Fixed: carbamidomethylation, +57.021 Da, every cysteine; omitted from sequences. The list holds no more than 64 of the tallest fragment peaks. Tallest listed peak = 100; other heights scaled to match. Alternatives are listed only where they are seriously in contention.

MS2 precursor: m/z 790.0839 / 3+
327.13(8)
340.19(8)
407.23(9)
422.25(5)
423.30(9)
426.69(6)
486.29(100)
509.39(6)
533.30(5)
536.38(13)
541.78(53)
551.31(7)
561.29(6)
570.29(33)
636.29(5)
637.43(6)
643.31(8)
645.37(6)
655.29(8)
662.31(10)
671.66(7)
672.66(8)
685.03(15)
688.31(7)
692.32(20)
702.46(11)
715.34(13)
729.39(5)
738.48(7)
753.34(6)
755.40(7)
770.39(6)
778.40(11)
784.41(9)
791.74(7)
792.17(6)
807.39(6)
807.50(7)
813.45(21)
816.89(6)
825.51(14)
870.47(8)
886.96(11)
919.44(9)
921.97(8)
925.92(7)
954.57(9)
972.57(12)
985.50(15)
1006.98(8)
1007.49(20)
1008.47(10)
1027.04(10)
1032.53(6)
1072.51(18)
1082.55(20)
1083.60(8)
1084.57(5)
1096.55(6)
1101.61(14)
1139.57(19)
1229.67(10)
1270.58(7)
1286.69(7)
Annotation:
486.29,y4
813.45,y7
407.23,y7++
870.47,y8
985.50,y9
1082.55,y10
541.78,y10++
1139.57,y11
570.29,y11++
423.30,b4
536.38,b5
637.43,b6
738.48,b7
825.51,b8
972.57,b9
1101.61,b10
1229.67,b11
1286.69,b12
561.29,y11-H2O++
807.39,y15-NH3++
807.50,b8-H2O
954.57,b9-H2O
1083.60,b10-H2O
784.41,precursor-NH3+++
327.13,internal GPN[+0.9840]G
340.19,internal PEL
Leading candidate: LPVILTTSFEQGPN[+0.9840]GPMVPELK, probability 70%; or LPVILTTSFEQGPN[+0.9840]GPMVPEIK, probability 30%
Neutral mass: 2367.230 Da

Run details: Sample origin: Adineta vaga. The sample: material: whole animal soluble protein extract. Enzyme used for proteolysis: trypsin. Instrument for these spectra: timsTOF Pro.